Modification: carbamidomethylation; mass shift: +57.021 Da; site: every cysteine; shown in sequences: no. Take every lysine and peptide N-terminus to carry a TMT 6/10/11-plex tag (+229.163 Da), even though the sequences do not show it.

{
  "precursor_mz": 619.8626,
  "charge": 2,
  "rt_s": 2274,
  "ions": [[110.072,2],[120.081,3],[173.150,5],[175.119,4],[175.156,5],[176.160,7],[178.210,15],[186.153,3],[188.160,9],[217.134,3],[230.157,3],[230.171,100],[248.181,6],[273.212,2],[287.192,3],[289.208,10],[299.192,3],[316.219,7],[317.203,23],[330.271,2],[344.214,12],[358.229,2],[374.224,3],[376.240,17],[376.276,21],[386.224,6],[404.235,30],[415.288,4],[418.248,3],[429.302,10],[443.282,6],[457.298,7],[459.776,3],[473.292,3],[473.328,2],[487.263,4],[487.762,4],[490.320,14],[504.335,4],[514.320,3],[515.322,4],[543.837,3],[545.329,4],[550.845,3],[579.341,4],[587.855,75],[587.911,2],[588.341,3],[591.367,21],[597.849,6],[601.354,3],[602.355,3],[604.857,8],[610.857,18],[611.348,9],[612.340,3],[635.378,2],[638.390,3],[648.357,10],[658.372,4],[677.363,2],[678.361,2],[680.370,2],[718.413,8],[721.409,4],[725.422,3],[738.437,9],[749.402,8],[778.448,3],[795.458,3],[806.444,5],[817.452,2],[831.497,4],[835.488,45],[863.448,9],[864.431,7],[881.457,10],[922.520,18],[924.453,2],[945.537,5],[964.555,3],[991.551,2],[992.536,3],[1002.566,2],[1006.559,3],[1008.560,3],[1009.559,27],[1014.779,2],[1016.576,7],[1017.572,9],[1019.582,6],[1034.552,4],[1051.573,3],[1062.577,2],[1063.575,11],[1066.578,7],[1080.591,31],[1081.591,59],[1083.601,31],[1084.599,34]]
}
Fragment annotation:
m/z 120.081: F immonium
m/z 230.171: whole tag
m/z 289.208: a1
m/z 317.203: b1
m/z 376.240: a2
m/z 376.276: y1
m/z 386.224: b2-H2O
m/z 404.235: b2
m/z 418.248: y5++
m/z 473.292: a3
m/z 490.320: y2
m/z 591.367: y3
m/z 610.857: prec-H2O++
m/z 611.348: prec-NH3++
m/z 648.357: b4
m/z 721.409: y4-NH3
m/z 738.437: y4
m/z 749.402: b5
m/z 835.488: y5
m/z 863.448: b6
m/z 922.520: y6
Suggested sequence: SSPFTNK (99%)
PTMs: only the fixed ones
Calculated monoisotopic mass: 1237.7072 Da
Precursor mass error: +2.8 ppm
Explained intensity: 40%
Bonds covered: 6 of 6
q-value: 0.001
From protein: F5/8 type C domain-containing protein (F5, A0ABI7W9T0)
Residues: 974-980
Observed mass: 1237.711 Da

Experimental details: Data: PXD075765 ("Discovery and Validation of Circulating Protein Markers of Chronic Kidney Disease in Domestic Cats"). The sample material stems from Felis catus. Digested with trypsin. What were the spectra measured on? Orbitrap Fusion Lumos.